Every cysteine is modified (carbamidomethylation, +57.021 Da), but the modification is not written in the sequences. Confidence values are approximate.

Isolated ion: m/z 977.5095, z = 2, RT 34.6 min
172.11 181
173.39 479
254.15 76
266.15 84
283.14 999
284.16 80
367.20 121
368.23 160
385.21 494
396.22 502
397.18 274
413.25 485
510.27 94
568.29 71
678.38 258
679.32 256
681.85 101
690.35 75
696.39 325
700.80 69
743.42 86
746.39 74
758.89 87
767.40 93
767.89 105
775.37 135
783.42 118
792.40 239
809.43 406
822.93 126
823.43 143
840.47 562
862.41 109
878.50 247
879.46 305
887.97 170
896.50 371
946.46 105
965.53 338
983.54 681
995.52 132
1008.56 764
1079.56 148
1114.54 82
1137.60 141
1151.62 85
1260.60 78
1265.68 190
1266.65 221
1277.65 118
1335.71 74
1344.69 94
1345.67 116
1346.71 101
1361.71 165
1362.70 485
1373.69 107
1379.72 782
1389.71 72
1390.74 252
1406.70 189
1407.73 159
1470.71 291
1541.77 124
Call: GLTLVGM[Oxidation]EEPAPPPGFVAR (90%)
Molecular formula: C88H140N22O26S | Theoretical neutral mass: 1953.0030 Da | Explained intensity: 17% | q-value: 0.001 | Source protein: Ubiquinone/menaquinone biosynthesis C-methyltransferase UbiE (ubiE2, A0A0D8FUA6) | Measured neutral mass: 1953.004 Da | Residues the ladder does not order: G1-V5, G6-M7, P10-A11, P13-R19
Explained peaks: y10 (1008.56), y8 (840.47), y14 (1470.71), y12 (1266.65), y14-64 (1406.70), y11 (1137.60), b9 (946.46), y7 (743.42), b11 (1114.54), b3-18 (254.15)

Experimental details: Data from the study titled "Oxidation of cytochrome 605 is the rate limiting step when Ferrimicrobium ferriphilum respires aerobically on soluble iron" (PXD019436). The specimen is from Ferrimicrobium acidiphilum DSM 19497. Sample conditions: run type: fraction series; strain: DSM 19497; material: cells; fraction: basic reverse phase fraction 11. Enzymatic digestion was performed using trypsin. Mass spectrometer Orbitrap Fusion, fragmentation HCD.